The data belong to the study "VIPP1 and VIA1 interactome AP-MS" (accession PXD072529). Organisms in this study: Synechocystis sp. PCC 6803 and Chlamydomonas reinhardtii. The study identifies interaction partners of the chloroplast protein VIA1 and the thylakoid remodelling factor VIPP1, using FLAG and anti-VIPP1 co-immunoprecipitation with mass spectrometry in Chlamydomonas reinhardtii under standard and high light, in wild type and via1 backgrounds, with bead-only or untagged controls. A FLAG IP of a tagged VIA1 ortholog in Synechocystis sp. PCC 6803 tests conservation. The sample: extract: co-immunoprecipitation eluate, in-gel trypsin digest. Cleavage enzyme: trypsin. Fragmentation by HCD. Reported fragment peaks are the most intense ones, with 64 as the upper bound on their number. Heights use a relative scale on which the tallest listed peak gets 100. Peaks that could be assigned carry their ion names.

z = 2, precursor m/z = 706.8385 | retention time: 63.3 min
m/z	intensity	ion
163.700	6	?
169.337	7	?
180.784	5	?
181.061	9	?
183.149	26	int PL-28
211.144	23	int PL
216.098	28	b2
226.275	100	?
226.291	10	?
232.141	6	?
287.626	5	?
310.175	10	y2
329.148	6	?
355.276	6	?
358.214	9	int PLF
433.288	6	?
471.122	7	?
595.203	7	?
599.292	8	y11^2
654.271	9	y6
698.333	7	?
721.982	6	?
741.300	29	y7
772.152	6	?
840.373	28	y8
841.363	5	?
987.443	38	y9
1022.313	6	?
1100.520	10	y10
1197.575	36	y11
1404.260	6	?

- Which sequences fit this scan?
  SQPLFVSGGDDYK
Estimated confidence: 99%
Next best: none

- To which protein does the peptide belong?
  Coatomer subunit alpha (CHLRE_13g565850v5, A0A2K3CZA0, Chlamydomonas reinhardtii), residues 62 to 74.

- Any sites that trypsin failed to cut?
  No missed cleavages.

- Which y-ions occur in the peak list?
  y2, y6, y7, y8, y9, y10 and y11.

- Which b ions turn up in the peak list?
  b2.